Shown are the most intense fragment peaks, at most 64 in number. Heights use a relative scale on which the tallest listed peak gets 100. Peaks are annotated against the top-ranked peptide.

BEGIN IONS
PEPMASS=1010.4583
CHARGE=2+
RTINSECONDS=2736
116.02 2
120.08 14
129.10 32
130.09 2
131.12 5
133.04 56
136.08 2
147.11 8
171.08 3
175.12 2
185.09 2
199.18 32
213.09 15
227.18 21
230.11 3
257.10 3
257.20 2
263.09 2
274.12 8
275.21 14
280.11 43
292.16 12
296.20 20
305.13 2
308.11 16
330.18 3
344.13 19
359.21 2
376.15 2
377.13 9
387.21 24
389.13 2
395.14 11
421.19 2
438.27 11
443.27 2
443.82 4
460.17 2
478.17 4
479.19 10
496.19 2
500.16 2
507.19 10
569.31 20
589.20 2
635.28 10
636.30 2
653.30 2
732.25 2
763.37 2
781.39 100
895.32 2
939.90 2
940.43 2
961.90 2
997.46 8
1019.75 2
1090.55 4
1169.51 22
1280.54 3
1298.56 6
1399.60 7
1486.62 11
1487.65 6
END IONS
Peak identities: 147.11 (y1), 275.21 (y2), 438.27 (y3), 569.31 (y4), 781.39 (y6), 997.46 (y8), 1169.51 (y10), 1298.56 (y11), 1399.60 (y12), 1486.62 (y13), 227.18 (b2), 387.21 (b3), 129.10 (y1-H2O), 130.09 (y1-NH3), 257.20 (y2-H2O), 1280.54 (y11-H2O), 199.18 (a2), 359.21 (a3), 185.09 (int(DP-CO)), 213.09 (int(DP)), 274.12 (int(LC[Carbamidomethyl])), 280.11 (int(C[Carbamidomethyl]F-CO)), 292.16 (int(YK)), 308.11 (int(C[Carbamidomethyl]F)), 344.13 (int(PDM)), 377.13 (int(C[Carbamidomethyl]FS-H2O)), 389.13 (int(GDTD)), 395.14 (int(C[Carbamidomethyl]FS)), 421.19 (int(LC[Carbamidomethyl]F)), 507.19 (int(PDMY)), 635.28 (int(PDMYK)), 120.08 (F immonium), 133.04 (C(cam) immonium), 136.08 (Y immonium)
Proposed peptides:
#1 ILC[Carbamidomethyl]FSTEGDTDPDMYKK (confident)
Molecular formula: C87H134N20O31S2 | Theoretical neutral mass: 2018.8965 Da | Explained intensity: 85% | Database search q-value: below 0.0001 | Neutral mass: 2018.902 Da

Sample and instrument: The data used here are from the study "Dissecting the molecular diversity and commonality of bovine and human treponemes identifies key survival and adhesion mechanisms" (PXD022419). Experimental condition: material: cell pellet. The proteins had been digested by trypsin. Acquired on Q Exactive.